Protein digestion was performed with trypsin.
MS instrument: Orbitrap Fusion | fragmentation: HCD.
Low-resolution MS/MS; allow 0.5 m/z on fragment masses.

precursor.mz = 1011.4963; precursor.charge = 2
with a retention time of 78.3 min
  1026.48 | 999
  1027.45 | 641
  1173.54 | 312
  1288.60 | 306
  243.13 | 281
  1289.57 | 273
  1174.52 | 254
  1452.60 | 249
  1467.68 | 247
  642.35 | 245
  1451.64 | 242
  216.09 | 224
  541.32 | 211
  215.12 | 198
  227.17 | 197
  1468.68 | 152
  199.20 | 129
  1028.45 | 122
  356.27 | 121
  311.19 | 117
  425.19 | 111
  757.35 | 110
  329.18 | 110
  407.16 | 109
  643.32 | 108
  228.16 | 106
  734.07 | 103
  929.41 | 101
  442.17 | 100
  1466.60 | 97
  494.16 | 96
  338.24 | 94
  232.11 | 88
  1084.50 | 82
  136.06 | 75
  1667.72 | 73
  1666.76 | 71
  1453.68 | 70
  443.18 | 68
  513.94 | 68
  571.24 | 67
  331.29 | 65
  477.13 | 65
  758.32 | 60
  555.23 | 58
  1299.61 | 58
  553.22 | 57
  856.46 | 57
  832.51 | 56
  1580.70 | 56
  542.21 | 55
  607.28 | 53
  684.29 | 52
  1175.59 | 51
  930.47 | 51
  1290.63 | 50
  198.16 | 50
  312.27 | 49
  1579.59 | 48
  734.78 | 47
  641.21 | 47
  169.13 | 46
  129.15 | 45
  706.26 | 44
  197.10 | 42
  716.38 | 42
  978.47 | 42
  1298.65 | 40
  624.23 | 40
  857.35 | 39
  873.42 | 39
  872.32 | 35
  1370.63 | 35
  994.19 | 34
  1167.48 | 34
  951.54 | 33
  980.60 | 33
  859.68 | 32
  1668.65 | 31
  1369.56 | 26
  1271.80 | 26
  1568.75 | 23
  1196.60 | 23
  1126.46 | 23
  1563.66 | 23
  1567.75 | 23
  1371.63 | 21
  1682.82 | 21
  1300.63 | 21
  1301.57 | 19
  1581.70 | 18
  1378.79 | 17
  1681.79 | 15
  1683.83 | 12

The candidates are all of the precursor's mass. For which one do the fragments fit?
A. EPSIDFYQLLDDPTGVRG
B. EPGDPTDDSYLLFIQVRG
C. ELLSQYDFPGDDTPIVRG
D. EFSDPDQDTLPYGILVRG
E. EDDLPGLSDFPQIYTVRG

C fits best. b and y ions that find a matching peak: 6 for A, 6 for B, 19 for C, 4 for D and 3 for E.

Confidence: very high
Fragment assignments:
  1026.48 y10
  1027.45 y10 13C
  1173.54 y11
  1288.60 y12
  243.13 b2
  1289.57 y12 13C
  1174.52 y11 13C
  1452.60 y13 13C
  642.35 y6
  1451.64 y13
  541.32 y5
  215.12 a2 or y2-NH3
  356.27 b3
  425.19 b4-H2O
  757.35 y7
  643.32 y6 13C
  929.41 y9
  338.24 b3-H2O
  232.11 y2
  136.06 imm(Y)
  1667.72 y15 13C
  1666.76 y15
  443.18 b4
  513.94 y10++
  571.24 b5
  331.29 y3
  758.32 y7 13C
  553.22 b5-H2O
  542.21 y5 13C
  930.47 y9 13C
  706.26 a6
  716.38 b6-H2O
  978.47 b8-H2O
  872.32 y8